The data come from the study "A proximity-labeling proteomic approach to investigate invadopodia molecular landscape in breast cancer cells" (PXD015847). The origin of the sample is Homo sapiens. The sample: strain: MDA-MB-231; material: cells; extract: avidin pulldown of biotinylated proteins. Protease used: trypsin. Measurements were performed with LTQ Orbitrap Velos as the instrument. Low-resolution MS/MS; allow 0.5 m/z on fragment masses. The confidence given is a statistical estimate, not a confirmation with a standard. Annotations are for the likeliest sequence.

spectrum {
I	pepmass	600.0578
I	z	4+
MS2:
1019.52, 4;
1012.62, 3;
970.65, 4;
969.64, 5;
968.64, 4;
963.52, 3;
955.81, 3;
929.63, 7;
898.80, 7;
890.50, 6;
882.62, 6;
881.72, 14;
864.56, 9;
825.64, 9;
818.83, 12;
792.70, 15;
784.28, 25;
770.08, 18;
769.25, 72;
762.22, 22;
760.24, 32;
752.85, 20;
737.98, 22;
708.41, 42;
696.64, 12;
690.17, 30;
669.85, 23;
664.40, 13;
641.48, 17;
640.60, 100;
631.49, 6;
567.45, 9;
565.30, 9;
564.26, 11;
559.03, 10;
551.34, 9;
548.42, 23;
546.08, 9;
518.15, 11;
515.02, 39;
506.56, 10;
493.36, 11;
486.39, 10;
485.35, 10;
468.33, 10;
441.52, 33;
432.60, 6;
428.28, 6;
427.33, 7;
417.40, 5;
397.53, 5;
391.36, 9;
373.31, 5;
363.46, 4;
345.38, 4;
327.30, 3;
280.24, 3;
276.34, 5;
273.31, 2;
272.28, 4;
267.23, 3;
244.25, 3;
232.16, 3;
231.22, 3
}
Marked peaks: 232.16 y2, 640.60 y11^2+, 690.17 y12^2+, 769.25 y14^2+, 818.83 y15^2+, 546.08 y15^3+, 669.85 y18^3+, 708.41 y19^3+, 276.34 b2, 391.36 b3, 762.22 b6, 1019.52 b9, 881.72 b16-H2O^2+, 548.42 y9^2+ or b15^3+
Putative IDs:
- FKDPNC(cam)VGTVLASRPHTLD(cam)GR 40%
- FKDPNC(cam)VGTVLASRPH(cam)TLDGR 30%
Too few site-determining ions to place the modification firmly.
Measured neutral mass: 2396.202 Da